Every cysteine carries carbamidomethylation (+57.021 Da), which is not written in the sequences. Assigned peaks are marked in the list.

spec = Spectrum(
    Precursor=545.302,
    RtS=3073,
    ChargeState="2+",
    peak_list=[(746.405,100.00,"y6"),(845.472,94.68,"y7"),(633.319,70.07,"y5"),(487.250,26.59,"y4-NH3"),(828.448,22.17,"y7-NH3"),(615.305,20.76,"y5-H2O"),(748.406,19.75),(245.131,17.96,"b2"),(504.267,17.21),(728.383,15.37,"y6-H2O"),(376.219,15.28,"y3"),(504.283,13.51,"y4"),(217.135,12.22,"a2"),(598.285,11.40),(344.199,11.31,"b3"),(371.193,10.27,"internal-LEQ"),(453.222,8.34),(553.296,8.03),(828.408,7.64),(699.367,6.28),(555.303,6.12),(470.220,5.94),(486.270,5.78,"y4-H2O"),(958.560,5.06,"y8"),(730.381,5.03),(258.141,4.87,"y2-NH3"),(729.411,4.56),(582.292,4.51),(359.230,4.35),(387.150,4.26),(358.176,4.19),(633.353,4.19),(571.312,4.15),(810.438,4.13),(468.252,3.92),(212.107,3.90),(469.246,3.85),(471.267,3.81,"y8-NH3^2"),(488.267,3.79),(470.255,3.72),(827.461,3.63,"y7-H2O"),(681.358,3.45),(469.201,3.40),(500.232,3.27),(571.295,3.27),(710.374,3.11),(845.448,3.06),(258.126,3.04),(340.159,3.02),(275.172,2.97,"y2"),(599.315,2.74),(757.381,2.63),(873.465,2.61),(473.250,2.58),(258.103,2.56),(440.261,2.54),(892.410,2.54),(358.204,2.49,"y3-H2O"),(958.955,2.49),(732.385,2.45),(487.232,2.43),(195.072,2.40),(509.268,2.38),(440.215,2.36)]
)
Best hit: MLVLEQTQK
Estimated probability: 0.99
Modifications: none; Calculated mass: 1088.5900 Da; Matched intensity: 69%; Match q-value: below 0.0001; Measured neutral mass: 1088.589 Da

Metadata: Sample source (organism): Schizosaccharomyces pombe 927. Proteolytic enzyme: trypsin. Tandem mass spectra were obtained on timsTOF Pro.